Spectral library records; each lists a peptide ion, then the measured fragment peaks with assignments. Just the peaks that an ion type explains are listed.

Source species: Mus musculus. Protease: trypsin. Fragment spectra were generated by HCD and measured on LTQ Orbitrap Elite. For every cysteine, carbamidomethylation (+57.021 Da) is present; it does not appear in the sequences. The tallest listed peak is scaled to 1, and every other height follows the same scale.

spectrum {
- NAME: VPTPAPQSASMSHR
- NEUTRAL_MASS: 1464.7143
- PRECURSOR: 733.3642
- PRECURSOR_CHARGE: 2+
peak_mz 169.133, h 0.205, annotation a2
peak_mz 171.113, h 0.241, annotation internal-PT-CO
peak_mz 175.119, h 0.463, annotation y1
peak_mz 197.128, h 0.320, annotation b2
peak_mz 199.107, h 0.262, annotation internal-PT
peak_mz 226.118, h 0.191, annotation internal-PQ
peak_mz 298.178, h 0.207, annotation b3
peak_mz 500.736, h 1.000, annotation y9++
peak_mz 584.781, h 0.626, annotation y11++
peak_mz 635.303, h 0.147, annotation y12++
peak_mz 683.836, h 0.160, annotation y13++
peak_mz 724.354, h 0.169, annotation precursor-H2O++
peak_mz 724.853, h 0.229, annotation precursor-NH3++
peak_mz 775.353, h 0.364, annotation y7
peak_mz 1000.466, h 0.884, annotation y9
peak_mz 1071.512, h 0.171, annotation y10
peak_mz 1168.555, h 0.722, annotation y11
peak_mz 1269.602, h 0.342, annotation y12
}
Match probability: 99%

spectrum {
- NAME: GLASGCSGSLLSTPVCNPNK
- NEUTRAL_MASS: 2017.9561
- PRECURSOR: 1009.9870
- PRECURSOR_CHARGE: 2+
peak_mz 129.102, h 0.189, annotation y1-H2O
peak_mz 143.118, h 0.114, annotation a2
peak_mz 171.112, h 0.102, annotation b2
peak_mz 212.103, h 0.103, annotation internal-NP
peak_mz 305.091, h 0.089, annotation internal-SGC
peak_mz 358.208, h 0.356, annotation y3
peak_mz 386.206, h 0.089, annotation b5
peak_mz 471.202, h 0.127, annotation internal-PVCN
peak_mz 472.252, h 0.158, annotation y4
peak_mz 632.281, h 0.231, annotation y5
peak_mz 828.400, h 1.000, annotation y7
peak_mz 929.447, h 0.298, annotation y8
peak_mz 1001.468, h 0.287, annotation precursor-NH3++
peak_mz 1016.479, h 0.550, annotation y9
peak_mz 1129.568, h 0.388, annotation y10
peak_mz 1242.651, h 0.161, annotation y11
peak_mz 1329.673, h 0.119, annotation y12
peak_mz 1386.696, h 0.187, annotation y13
peak_mz 1473.714, h 0.185, annotation y14
}
Match probability: 99%